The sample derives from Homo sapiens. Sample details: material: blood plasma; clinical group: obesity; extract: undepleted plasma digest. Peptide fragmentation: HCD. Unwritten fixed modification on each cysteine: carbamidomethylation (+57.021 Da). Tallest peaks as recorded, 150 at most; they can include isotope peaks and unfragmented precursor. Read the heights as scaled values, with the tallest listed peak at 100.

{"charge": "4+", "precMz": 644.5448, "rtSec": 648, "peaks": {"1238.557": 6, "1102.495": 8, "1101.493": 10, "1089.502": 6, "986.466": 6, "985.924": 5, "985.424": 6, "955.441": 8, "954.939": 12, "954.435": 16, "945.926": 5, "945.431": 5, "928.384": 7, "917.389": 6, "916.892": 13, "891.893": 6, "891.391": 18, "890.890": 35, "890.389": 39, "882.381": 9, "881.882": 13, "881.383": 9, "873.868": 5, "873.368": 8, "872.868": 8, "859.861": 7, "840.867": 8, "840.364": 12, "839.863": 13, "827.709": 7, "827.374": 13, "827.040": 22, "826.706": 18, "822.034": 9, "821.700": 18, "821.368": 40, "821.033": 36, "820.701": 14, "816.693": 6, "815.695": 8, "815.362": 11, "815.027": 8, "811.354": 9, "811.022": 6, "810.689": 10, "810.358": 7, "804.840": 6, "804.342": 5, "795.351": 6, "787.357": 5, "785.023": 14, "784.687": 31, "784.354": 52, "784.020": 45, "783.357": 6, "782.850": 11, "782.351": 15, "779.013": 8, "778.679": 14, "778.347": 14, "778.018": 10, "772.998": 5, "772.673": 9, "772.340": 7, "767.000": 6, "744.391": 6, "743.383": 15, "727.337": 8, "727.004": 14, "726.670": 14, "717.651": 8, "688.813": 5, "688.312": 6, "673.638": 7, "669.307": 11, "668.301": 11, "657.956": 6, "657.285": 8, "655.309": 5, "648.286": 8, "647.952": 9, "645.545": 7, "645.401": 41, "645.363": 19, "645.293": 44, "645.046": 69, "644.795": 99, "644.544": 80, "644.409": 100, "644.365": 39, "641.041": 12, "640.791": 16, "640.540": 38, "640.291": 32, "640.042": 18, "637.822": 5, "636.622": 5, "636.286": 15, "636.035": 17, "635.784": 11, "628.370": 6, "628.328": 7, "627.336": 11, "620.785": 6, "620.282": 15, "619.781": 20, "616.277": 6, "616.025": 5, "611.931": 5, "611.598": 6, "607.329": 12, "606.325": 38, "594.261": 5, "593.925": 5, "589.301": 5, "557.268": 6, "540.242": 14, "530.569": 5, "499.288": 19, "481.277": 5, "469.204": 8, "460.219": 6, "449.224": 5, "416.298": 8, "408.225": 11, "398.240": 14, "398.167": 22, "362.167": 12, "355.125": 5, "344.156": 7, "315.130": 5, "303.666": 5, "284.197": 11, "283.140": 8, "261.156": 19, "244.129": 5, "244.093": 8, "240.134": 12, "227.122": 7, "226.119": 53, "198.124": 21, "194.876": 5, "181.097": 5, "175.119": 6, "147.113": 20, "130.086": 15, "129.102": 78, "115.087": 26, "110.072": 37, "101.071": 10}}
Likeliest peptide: PQGDAAQKTDTSHHDQDHPTFNK
ID confidence: 99%
Elemental formula: C107H159N35O40; Calculated monoisotopic mass: 2574.1484 Da; Matched intensity: 68%; Cleavages seen: 20 of 22; Species: Homo sapiens; Residues whose order the peaks leave open: Q16-D17, P19-T20
Assignments:
ion	m/z
immonium Q	101.071
immonium H	110.072
y1-H2O	129.102
y1-NH3	130.086
y1	147.113
a2	198.124
b2	226.119
b2 M+1	227.122
DQ internal	244.093
y2-NH3	244.129
y2	261.156
b3	283.140
y5(2+)	303.666
GDAA internal	315.130
b4	398.167
y3	408.225
b9(2+)	449.224
PTFN internal	460.219
b5	469.204
b15(3+)	530.569
b6	540.242
b11(2+)	557.268
y5-NH3	589.301
y15(3+)	593.925
y15(3+) M+1	594.261
y5	606.325
y5 M+1	607.329
b17(3+)	611.598
b17(3+) M+1	611.931
y10(2+)	619.781
y22(4+)	620.282
precursor-H2O(4+)	640.042
precursor-NH3(4+)	640.291
precursor-NH3(4+) M+1	640.540
precursor-NH3(4+) M+2	640.791
precursor-NH3(4+) M+3	641.041
precursor(4+)	644.544
precursor(4+) M+1	644.795
precursor(4+) M+2	645.046
precursor(4+) M+3	645.293
b18(3+)	657.285
b7	668.301
b13(2+)	669.307
y11(2+)	688.312
y11(2+) M+1	688.813
y19(3+)	726.670
y19(3+) M+1	727.004
y19(3+) M+2	727.337
y6	743.383
y6 M+1	744.391
b21(3+)	772.340
b21(3+) M+1	772.673
y13(2+)	782.351
y13(2+) M+1	782.850
y13(2+) M+2	783.357
y21(3+)	784.020
y21(3+) M+1	784.354
y21(3+) M+2	784.687
y21(3+) M+3	785.023
b15(2+)	795.351
b22(3+)	810.358
b22(3+) M+1	810.689
b22(3+) M+2	811.022
b22(3+) M+3	811.354
y22(3+)	826.706
y22(3+) M+1	827.040
y22(3+) M+2	827.374
y22(3+) M+3	827.709
y14(2+)	839.863
y14(2+) M+1	840.364
y14(2+) M+2	840.867
y15-H2O(2+)	881.383
y15-NH3(2+)	881.882
y15-NH3(2+) M+1	882.381
y15(2+)	890.389
y15(2+) M+1	890.890
y15(2+) M+2	891.391
y15(2+) M+3	891.893
b17(2+)	916.892
b17(2+) M+1	917.389
y16-H2O(2+)	945.431
y16-H2O(2+) M+1	945.926
y16(2+)	954.435
y16(2+) M+1	954.939
y16(2+) M+2	955.441
b18(2+)	985.424
b18(2+) M+1	985.924
y8	986.466
y19(2+)	1089.502
y9	1101.493
y9 M+1	1102.495
y10	1238.557